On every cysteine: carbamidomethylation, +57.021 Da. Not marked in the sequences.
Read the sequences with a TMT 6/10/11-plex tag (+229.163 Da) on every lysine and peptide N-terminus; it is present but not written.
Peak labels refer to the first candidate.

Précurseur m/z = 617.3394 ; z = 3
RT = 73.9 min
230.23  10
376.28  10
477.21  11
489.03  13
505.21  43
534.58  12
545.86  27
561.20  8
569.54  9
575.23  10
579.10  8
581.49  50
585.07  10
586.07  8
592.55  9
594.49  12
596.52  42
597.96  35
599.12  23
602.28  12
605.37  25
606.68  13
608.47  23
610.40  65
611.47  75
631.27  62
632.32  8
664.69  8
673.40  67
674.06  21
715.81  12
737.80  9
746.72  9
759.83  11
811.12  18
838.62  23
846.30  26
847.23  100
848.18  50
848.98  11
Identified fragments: [(376.28, "y1 +K"), (631.27, "y4 +PGT"), (673.40, "y9²⁺"), (505.21, "b2 +CD"), (489.03, "b5²⁺ +GKG"), (545.86, "b6²⁺ +N"), (610.40, "b7²⁺ +E"), (737.80, "b10²⁺ +PGT"), (477.21, "y2 or a2"), (611.47, "p-H2O³⁺"), (632.32, "y4 iso1")]
ID: CDGKGNEPGTK, high, 99%
Mods: only the fixed ones; Chemical formula: C69[13C]12H135N18[15N]3O25S; Calculated mass: 1848.9972 Da; Backbone bonds with an ion: 5 of 10; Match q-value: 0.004; Source protein: DnaJ homolog subfamily A member 3, mitochondrial (Dnaja3, A6K4R9); Position in protein: 239-249; Measured neutral mass: 1848.996 Da

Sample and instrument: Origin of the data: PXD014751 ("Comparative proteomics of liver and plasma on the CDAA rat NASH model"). Organism: Rattus norvegicus. The sample: strain: Han Wistar (RjHan:WI); time: 12 weeks on diet; diet: CDAA and CSAA animals mixed in one TMT plex. The peptides come from proteins digested with trypsin. MS/MS on Orbitrap Fusion Lumos, fragmentation by CID. Fragment tolerance: 0.5 m/z.